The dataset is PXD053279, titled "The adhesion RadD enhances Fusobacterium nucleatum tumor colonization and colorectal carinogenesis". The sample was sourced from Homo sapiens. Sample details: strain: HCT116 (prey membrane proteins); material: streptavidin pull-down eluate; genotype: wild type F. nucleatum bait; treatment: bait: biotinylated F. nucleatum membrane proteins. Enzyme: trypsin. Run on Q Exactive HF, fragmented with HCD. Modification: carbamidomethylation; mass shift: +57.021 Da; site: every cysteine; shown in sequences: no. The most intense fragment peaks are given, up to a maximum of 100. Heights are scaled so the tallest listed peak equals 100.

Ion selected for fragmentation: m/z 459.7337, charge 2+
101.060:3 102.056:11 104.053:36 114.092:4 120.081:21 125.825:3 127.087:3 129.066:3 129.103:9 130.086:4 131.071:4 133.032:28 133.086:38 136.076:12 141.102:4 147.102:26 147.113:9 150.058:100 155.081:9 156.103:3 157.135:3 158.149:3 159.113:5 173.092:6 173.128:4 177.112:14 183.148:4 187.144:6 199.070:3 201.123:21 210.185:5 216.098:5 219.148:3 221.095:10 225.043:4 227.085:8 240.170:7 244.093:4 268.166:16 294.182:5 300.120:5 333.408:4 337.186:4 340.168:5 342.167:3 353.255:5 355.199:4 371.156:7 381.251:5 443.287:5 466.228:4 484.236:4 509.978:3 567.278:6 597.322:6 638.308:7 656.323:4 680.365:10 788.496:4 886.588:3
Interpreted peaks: {"y(1) +M": 150.058, "y(2) +A": 221.095, "b(3) +LPG": 268.166, "b(4) +I": 381.251, "b(6) +SE": 597.322, "b(7)-H2O": 680.365, "a(2)": 183.148, "a(3)": 240.170, "a(4)": 353.255, "int PGIS": 355.199, "imm. E": 102.056, "imm. M": 104.053}
Sequences that fit:
1. LPGISETAM (prob. 98%)
Theoretical neutral mass: 917.4528 Da
Matched intensity: 38%
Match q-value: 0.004
Taxon: Homo sapiens
Observed mass: 917.453 Da
Peptide ends: one end was not made by the enzyme